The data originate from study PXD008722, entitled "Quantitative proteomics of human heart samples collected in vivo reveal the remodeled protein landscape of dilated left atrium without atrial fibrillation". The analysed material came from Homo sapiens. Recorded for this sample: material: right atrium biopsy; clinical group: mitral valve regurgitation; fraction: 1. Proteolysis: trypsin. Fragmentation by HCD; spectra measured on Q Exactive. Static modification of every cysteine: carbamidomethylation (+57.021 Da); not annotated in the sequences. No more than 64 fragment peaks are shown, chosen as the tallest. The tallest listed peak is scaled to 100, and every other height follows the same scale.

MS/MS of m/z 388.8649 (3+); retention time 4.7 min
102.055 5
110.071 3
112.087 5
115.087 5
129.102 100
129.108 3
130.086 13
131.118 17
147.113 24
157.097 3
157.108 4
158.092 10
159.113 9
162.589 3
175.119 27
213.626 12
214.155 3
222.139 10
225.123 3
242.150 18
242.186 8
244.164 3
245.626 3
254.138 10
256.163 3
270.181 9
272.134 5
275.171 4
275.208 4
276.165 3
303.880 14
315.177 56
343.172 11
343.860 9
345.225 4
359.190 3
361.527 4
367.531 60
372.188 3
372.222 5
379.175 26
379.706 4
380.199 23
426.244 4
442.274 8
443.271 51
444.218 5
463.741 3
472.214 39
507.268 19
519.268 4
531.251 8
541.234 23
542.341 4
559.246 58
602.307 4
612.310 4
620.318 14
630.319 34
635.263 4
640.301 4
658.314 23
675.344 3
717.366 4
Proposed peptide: RN(deam)AESVKGM(ox)R - 90%
Mods: deamidation on N2 and oxidation on M9; Calculated mass: 1163.5717 Da; Error: +1.0 ppm; Neutral mass: 1163.573 Da
Fragment assignments: imm(E) 102.055 | imm(R-NH3) 112.087 | y_1-H2O 157.108 | y_1-NH3 158.092 | y_1 175.119 | y_4-CH4SO 2+ 222.139 | y_4-NH3 2+ 245.626 | y_4 2+ 254.138 | b_2 272.134 | a_3 315.177 | b_3 343.172 | parent-CH4SO 3+ 367.531 | SVKG internal 372.222 | y_3 379.175 | y_4-CH4SO 443.271 | a_4 444.218 | b_4 472.214 | y_4 507.268 | a_5 531.251 | b_5-H2O 541.234 | y_5-CH4SO 542.341 | b_5 559.246 | a_6 630.319 | b_6-H2O 640.301 | b_6 658.314